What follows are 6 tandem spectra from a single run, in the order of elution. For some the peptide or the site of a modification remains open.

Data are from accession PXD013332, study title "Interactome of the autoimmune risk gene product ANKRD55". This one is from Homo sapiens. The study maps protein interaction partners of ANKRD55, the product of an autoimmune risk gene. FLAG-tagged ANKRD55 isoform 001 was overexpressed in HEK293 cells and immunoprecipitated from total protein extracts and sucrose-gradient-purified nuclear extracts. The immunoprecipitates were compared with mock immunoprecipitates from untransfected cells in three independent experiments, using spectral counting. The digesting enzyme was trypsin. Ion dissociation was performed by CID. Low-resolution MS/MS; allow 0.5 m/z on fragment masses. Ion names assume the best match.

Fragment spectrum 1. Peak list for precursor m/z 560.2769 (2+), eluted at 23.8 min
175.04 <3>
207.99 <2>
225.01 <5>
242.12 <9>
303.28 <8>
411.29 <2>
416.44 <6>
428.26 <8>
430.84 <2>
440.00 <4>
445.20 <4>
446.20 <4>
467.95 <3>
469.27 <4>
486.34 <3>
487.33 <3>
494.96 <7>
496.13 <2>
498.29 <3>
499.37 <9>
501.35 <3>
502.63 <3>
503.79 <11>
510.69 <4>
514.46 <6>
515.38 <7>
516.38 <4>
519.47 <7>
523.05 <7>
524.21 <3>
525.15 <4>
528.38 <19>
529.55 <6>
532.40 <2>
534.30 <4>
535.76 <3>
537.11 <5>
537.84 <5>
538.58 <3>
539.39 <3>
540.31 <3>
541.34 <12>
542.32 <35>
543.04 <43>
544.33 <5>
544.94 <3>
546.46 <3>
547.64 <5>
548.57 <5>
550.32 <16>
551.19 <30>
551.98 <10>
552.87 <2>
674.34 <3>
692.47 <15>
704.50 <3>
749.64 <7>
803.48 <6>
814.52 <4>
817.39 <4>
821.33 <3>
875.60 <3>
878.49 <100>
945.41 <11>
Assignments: y2 303.28, y3 416.44, y5 692.47, y6 878.49, y7^2+ 503.79, b2 242.12, b3 428.26, b5 704.50, b6 817.39, b7 945.41, y5-H2O 674.34, b3-NH3 411.29, b4-NH3 540.31, prec-H2O^2+ 551.19
Assignment: LQE(+57.02)EM(+15.99)LQR (75%)

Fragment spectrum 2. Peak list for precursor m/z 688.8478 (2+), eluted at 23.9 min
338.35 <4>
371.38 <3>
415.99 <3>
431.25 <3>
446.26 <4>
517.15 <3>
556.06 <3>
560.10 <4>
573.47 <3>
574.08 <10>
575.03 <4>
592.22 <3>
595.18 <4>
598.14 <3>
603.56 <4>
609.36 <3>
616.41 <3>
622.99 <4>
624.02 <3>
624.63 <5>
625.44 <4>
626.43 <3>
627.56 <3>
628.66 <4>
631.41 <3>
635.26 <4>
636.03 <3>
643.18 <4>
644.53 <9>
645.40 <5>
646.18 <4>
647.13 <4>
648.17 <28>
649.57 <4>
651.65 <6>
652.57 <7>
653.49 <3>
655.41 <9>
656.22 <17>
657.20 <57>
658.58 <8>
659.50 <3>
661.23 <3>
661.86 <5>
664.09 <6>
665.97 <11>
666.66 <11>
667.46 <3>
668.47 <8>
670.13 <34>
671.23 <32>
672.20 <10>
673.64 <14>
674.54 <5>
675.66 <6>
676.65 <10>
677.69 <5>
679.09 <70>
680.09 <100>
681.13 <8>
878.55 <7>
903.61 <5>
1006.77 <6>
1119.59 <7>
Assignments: y6 878.55, y8 1119.59, b3 371.38, b5-NH3 668.47, prec-H2O^2+ 680.09
Assignment: EKLQE(+57.02)EM(+15.99)LQR (45%); EKLQEE(+57.02)M(+15.99)LQR (10%)
Localization is not certain.

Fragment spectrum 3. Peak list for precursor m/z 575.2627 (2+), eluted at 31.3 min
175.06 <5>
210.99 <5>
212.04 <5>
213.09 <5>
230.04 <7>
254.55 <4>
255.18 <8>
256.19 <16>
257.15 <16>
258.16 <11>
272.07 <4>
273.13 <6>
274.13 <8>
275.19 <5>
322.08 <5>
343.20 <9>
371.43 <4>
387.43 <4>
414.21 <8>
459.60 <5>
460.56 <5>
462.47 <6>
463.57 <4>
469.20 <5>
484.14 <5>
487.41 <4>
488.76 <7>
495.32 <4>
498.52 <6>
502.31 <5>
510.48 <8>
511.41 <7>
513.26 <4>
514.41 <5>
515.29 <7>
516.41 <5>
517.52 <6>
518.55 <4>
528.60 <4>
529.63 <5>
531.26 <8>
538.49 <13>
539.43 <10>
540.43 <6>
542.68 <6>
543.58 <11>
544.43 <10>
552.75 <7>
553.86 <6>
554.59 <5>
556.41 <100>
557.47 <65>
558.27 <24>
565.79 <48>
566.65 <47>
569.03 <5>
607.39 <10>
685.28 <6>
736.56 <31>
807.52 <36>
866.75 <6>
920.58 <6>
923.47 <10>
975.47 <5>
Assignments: y4 607.39, y5 736.56, y6 807.52, y7 920.58, b2 230.04, b3 343.20, b4 414.21, b5 543.58, b8 975.47, b2-H2O 212.04, b2-NH3 213.09, prec-H2O^2+ 565.79
Assignment: DNLAED(+57.02)IM(+15.99)R (70%); DNLAE(+57.02)DIM(+15.99)R (5%)
Localization is not certain.

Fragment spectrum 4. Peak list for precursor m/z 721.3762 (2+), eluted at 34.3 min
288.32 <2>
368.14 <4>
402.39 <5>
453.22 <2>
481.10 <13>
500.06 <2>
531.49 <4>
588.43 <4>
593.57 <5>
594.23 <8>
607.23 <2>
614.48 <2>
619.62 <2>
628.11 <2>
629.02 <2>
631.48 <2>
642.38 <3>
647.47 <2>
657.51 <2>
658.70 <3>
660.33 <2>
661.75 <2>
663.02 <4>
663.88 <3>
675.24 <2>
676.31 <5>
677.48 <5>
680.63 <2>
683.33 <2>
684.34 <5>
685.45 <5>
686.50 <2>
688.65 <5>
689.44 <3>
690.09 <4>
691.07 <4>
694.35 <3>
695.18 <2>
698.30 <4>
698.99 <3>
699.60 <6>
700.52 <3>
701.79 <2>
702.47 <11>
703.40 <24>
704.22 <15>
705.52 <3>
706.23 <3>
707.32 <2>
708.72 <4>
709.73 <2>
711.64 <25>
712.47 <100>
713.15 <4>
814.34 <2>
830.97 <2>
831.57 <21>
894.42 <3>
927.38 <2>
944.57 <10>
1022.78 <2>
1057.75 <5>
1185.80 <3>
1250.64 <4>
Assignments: y2 288.32, y3 402.39, y4 531.49, y6 831.57, y7 944.57, y8 1057.75, y9 1185.80, prec-H2O^2+ 712.47
Assignment: QQQLLNE(+57.02)ENLR (65%); QQQLLNEE(+57.02)NLR (5%)
Localization is not certain.

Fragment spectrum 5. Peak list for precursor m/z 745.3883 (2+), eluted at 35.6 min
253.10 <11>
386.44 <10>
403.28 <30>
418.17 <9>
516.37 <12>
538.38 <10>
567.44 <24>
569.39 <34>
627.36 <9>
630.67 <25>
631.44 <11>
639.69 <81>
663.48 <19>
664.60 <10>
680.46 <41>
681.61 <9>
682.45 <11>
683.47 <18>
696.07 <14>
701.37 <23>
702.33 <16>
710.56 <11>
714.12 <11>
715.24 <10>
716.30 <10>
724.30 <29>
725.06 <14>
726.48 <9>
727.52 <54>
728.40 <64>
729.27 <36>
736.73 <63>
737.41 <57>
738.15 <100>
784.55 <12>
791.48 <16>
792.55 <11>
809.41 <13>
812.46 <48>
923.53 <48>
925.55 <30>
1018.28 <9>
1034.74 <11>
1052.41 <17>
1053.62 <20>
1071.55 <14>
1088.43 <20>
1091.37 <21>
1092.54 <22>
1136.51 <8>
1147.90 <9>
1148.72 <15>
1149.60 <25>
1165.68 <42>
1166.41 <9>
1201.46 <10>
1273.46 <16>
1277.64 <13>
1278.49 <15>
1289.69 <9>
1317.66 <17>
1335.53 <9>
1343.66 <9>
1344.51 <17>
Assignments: y4 403.28, y5 516.37, y6 663.48, y7 791.48, y9 1091.37, y10 1148.72, y11 1277.64, y11^2+ 639.69, y12^2+ 696.07, b10 1201.46, b12 1343.66, b7-H2O 809.41, prec-H2O^2+ 736.73, y6 isotope 664.60
Assignment: VLEGNE(+57.02)QFINAAK (50%); VLE(+57.02)GNEQFINAAK (25%)
Localization is not certain.

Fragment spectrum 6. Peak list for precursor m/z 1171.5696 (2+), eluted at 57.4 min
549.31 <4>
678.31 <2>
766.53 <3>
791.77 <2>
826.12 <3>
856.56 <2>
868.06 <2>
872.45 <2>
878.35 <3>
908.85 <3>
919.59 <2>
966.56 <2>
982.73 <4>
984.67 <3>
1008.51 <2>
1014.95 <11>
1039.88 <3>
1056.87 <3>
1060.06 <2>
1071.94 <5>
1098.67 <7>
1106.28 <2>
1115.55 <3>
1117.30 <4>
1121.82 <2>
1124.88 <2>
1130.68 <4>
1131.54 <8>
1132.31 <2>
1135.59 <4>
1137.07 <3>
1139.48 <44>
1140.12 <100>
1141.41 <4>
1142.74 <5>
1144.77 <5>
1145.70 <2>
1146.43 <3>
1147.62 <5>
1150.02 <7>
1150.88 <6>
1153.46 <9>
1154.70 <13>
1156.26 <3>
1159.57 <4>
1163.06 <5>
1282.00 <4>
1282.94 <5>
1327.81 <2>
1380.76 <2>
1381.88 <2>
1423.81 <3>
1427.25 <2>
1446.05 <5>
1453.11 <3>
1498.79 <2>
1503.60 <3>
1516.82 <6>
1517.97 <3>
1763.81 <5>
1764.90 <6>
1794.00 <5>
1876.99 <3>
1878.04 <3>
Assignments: y14 1423.81, y18 1794.00, y20^2+ 1014.95, b5 549.31, b6 678.31, b9 919.59, b11 1139.48, b14 1380.76, b18 1763.81, b19 1876.99, y11-NH3 1115.55, b14 isotope 1381.88, b18 isotope 1764.90, b19 isotope 1878.04
Assignment: SINPDEAVAYGAAVQAAILM(+15.99)GDK with a sodium ion in place of a proton (+21.982 Da); the site is not settled (90%)